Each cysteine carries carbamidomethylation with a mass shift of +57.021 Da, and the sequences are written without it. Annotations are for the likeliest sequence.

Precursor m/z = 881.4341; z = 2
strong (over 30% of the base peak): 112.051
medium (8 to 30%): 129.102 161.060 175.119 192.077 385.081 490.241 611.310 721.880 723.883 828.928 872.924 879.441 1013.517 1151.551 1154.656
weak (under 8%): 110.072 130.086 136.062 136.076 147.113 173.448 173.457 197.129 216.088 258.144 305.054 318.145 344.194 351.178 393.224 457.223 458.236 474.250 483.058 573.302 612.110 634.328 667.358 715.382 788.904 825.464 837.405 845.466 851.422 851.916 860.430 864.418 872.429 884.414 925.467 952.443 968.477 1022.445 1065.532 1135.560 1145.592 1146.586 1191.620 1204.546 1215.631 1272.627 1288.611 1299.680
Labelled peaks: 110.072: imm(H), 175.119: y1, 457.223: y4-NH3, 474.250: y4, 490.241: b4, 611.310: y5, 837.405: y7, 872.429: prec-H2O^2, 872.924: prec-NH3^2, 925.467: b8, 1135.560: y10, 1151.551: b10, 1272.627: y11, 1288.611: b11
Match: AFRDHALNPEHPAMR - very likely, 90%
Elemental formula: C76H116N26O21S; Mass error: +0.4 ppm; Intensity explained: 24%; Backbone bonds with an ion: 6 of 14; Residues whose order the peaks leave open: A1-D4, A6-N8, P9-E10, P12-M14

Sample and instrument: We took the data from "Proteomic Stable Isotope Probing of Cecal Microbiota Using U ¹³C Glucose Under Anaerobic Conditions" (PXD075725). Sample details: organism: mouse cecal microbiota; treatment: 100% U-13C glucose labelling; medium: deoxygenated M9 medium with 0.3 g/L sodium thioglycolate; setting: anaerobic incubation. Enzymatic digestion was performed using trypsin. Spectra from Orbitrap Fusion Lumos, fragmentation method HCD.